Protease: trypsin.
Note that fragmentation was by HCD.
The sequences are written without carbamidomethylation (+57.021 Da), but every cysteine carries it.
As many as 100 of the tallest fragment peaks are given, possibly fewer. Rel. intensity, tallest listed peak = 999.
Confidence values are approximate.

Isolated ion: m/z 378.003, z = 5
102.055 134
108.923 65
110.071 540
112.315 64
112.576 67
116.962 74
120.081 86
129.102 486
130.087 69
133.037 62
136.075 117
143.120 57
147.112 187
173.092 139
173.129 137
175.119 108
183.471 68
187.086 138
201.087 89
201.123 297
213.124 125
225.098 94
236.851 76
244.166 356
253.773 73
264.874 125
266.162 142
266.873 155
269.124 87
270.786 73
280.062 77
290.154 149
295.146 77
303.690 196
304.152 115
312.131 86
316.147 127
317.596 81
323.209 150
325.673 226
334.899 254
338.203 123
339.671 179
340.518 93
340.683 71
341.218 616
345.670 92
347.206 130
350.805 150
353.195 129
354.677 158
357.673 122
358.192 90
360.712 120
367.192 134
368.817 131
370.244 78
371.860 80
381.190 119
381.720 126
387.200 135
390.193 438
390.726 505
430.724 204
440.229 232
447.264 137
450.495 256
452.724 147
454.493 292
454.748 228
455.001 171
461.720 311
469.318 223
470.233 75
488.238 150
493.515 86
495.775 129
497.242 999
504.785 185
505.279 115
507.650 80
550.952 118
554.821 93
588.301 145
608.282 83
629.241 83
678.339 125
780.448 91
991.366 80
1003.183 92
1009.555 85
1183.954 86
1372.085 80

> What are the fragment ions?
147.11 [y_1 +K], 244.17 [y_2 +P], 341.22 [y_3 +P], 469.32 [y_4 +K], 303.69 [y_5++ +H], 347.21 [y_6++ +S], 780.45 [y_7 +S], 390.73 [y_7++], 447.26 [y_8++ +I], 504.79 [y_9++ +D], 201.09 [b_2 +AE], 678.34 [b_6], 339.67 [b_6++], 390.19 [b_7++ +T], 497.24 [b_9++ +VD], 129.10 [y_1-H2O], 130.09 [y_1-NH3], 323.21 [y_3-H2O], 338.20 [y_6-H2O++], 381.72 [y_7-H2O++], 495.78 [y_9-H2O++], 381.19 [b_7-H2O++], 430.72 [b_8-H2O++], 488.24 [b_9-H2O++], 588.30 [b_11-H2O++], 173.09 [a_2], 173.13 [TV-CO internal], 201.12 [TV internal], 225.10 [SH internal], 266.16 [HK internal], 312.13 [SSH internal], 353.20 [SHK internal], 440.23 [SSHK internal], 102.06 [E immonium], 110.07 [H immonium]

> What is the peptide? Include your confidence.
AERPSHTVDISSHKPPK (very high)

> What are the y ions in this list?
y1, y2, y3, y4, y5, y6, y7, y8 and y9.

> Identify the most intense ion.
The identity of the m/z 497.242 peak is b_9++: the first 9 residues (AERPSHTVD), charge 2+.

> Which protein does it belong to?
Ras-related protein Rab-20 (RAB20, Q9NX57), residues 210 to 226.